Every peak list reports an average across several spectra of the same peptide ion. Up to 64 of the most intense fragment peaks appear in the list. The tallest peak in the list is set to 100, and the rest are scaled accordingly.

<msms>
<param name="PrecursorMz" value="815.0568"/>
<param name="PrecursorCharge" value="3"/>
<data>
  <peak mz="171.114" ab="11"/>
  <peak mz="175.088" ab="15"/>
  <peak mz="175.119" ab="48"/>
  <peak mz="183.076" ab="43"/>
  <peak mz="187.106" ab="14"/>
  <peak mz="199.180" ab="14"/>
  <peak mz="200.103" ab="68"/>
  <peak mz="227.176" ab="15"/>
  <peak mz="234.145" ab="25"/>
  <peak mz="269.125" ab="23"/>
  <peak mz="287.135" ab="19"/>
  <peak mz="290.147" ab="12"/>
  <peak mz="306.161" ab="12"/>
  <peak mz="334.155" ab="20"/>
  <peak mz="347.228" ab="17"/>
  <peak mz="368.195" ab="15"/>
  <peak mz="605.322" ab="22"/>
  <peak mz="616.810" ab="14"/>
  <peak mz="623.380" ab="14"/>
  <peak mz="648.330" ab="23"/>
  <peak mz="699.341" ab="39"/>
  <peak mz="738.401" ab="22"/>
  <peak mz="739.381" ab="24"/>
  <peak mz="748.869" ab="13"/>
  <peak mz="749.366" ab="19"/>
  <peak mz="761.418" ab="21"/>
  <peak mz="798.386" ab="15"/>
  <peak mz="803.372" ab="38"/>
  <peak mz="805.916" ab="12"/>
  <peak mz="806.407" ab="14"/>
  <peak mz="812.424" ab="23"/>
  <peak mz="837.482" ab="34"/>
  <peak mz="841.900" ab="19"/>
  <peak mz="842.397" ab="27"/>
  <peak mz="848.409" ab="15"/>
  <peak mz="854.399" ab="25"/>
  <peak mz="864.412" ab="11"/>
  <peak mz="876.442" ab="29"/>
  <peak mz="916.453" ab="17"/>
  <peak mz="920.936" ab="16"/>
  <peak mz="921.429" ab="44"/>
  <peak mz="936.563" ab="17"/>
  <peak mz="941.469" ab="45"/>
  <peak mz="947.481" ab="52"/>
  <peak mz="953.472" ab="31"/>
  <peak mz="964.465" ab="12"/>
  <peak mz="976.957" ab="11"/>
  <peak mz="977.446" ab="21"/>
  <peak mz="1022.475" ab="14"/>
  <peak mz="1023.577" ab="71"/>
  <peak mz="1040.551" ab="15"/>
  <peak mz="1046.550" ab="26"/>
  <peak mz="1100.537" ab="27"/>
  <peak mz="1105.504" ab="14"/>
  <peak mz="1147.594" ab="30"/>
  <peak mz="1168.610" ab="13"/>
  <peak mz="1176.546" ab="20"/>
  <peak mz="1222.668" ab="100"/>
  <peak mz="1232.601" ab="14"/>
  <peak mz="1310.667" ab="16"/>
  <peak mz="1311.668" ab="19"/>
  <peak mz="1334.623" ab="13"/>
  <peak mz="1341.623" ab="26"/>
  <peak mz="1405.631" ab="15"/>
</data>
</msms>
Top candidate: LRDAGADIEVGEDWISLDM(+15.99)HGK
Probability: 0.85
Molecular formula: C104H163N29O37S
Calculated mass: 2442.1485 Da
From protein: UDP-N-acetylglucosamine 1-carboxyvinyltransferase (murA, P0A749)
Residues: 266-287
Taxon: Escherichia coli
Order not fixed by the main ion series: L1-D7, G11-D13, L17-K22
Explained peaks: {"y7": 803.372, "y8 +I": 916.453, "b7": 699.341, "b8 +I": 812.424, "b9 +E": 941.469, "b10 +V": 1040.551, "b13 +GED": 1341.623, "b16^2 +WIS": 864.412, "y2-NH3": 187.106, "y7-CH4SO": 739.381, "y16-H2O^2": 921.429, "b3-NH3": 368.195}

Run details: The sample was taken from Escherichia coli. MS/MS fragmentation: HCD.